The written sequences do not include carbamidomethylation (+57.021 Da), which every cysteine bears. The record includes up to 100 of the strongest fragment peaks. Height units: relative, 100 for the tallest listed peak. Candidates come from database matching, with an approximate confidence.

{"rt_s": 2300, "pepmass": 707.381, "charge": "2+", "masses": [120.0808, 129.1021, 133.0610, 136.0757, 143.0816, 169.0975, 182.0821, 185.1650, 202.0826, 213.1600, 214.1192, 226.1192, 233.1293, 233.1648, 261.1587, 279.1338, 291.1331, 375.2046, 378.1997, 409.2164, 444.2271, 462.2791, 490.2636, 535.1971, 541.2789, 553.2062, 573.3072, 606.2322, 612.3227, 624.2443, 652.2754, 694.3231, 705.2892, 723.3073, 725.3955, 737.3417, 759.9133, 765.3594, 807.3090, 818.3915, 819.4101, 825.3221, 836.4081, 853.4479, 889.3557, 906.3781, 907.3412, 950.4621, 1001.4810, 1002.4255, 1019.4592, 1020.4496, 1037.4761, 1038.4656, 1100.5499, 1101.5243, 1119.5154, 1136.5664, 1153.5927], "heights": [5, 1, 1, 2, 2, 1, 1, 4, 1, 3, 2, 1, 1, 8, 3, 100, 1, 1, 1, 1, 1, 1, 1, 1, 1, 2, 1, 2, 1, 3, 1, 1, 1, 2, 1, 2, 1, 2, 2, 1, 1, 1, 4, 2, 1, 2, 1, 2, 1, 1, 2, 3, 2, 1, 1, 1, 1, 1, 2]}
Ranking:
1. FINSVQLASHLAN | 0.80
Matched peaks: 120.0808 [imm(F)] | 133.0610 [y1] | 233.1648 [a2] | 261.1587 [b2] | 375.2046 [b3] | 444.2271 [b4-18] | 541.2789 [y5] | 725.3955 [y7] | 853.4479 [y8] | 1136.5664 [y11-17] | 1153.5927 [y11]

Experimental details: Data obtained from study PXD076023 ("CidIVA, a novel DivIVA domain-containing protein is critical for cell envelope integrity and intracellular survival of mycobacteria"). Experimental condition: organism: Mycobacterium smegmatis; material: cell lysate immunoprecipitate; treatment: anti-FLAG pull-down; time: 12 h growth. The proteins underwent trypsin digestion. Fragmentation by HCD; spectra measured on orbitrap.